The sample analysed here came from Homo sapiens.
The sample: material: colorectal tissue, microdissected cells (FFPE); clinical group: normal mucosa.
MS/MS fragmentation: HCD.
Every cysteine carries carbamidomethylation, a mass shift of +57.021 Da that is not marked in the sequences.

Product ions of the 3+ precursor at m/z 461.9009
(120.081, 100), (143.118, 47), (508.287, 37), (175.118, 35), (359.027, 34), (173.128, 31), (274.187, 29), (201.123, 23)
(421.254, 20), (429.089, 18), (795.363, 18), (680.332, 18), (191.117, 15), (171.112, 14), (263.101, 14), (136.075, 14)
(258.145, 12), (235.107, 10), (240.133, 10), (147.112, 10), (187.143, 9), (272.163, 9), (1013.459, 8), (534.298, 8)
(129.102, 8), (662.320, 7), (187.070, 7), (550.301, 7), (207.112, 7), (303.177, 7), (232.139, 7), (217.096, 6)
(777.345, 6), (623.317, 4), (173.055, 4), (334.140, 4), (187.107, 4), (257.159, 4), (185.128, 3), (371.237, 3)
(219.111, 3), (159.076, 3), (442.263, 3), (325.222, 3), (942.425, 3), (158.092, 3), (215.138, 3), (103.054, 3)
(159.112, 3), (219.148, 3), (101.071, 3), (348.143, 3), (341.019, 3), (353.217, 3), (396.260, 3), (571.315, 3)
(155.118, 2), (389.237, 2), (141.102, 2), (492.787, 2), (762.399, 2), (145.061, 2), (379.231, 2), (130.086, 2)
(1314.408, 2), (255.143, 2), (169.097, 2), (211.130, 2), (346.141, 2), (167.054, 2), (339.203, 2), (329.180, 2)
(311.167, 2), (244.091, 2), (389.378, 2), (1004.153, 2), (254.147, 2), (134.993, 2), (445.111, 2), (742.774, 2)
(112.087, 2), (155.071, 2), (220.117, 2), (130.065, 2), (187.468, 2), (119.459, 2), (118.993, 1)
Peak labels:
- imm F, 120.081
- a2, 143.118
- y4, 508.287
- y1, 175.118
- internal LS-CO, 173.128
- y2, 274.187
- internal LS, 201.123
- y3, 421.254
- y7, 795.363
- y6, 680.332
- internal AF-CO, 191.117
- b2, 171.112
- internal FD, 263.101
- b3, 258.145
- internal SF, 235.107
- b3-H2O, 240.133
- y9, 1013.459
- y6-H2O, 662.320
- internal SF-CO, 207.112
- internal SF-H2O, 217.096
- y7-H2O, 777.345
- y5, 623.317
- internal DG, 173.055
- internal AFD, 334.140
- y2-NH3, 257.159
- internal LA, 185.128
- internal AF, 219.111
- b5, 442.263
- y8, 942.425
- y1-NH3, 158.092
- b4-H2O, 353.217
- b6-H2O, 571.315
- internal DG-CO, 145.061
- y3^2, 211.130
- imm R-NH3, 112.087
Shortlist:
* GLSLAFDGDSFVR, confident
Mods: none | Protein match: IgGFc-binding protein (FCGBP, Q9Y6R7) | Neutral mass: 1382.681 Da | Order not shown by the fragments: G1-L2